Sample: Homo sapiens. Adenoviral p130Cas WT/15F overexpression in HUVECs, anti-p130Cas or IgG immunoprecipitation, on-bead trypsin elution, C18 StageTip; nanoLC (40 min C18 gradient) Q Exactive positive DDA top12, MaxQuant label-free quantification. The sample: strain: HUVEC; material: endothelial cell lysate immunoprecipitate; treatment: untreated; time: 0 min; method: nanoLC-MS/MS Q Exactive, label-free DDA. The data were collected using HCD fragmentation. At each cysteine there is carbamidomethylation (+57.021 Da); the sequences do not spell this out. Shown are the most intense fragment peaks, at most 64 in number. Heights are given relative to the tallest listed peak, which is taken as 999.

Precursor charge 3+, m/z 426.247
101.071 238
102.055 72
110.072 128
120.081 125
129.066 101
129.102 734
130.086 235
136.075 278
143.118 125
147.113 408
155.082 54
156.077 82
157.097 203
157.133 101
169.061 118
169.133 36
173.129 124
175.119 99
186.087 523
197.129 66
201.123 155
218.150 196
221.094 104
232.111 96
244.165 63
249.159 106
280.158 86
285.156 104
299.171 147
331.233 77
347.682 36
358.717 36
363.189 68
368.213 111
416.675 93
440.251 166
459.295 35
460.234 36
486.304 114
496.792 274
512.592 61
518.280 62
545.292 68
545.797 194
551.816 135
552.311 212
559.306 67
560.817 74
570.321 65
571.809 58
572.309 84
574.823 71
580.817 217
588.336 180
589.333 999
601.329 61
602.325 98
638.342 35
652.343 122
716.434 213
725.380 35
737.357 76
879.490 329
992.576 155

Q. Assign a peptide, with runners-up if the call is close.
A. {"VGQLYKEQLAK": "99%"}

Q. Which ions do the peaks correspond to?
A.
589.333	y10++
129.102	a2
186.087	internal GQ
147.113	y1
879.490	y7
136.075	immonium Y
496.792	y8++
101.071	immonium Q
130.086	y1-NH3
580.817	y10-NH3++
716.434	y6
552.311	y9-NH3++
157.097	b2
218.150	y2
588.336	y5
440.251	y7++
201.123	y2-NH3
992.576	y8
299.171	internal GQL
551.816	y9-H2O++
285.156	b3
331.233	y3
560.817	y9++
102.055	immonium E
570.321	y5-H2O
358.717	y6++
459.295	y4

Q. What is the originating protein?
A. Myosin-9 (MYH9, P35579), residues 646 to 656.

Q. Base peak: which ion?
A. That peak, m/z 589.333, is y10++: the last 10 residues (GQLYKEQLAK), charge 2+.

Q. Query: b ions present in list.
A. b2 and b3.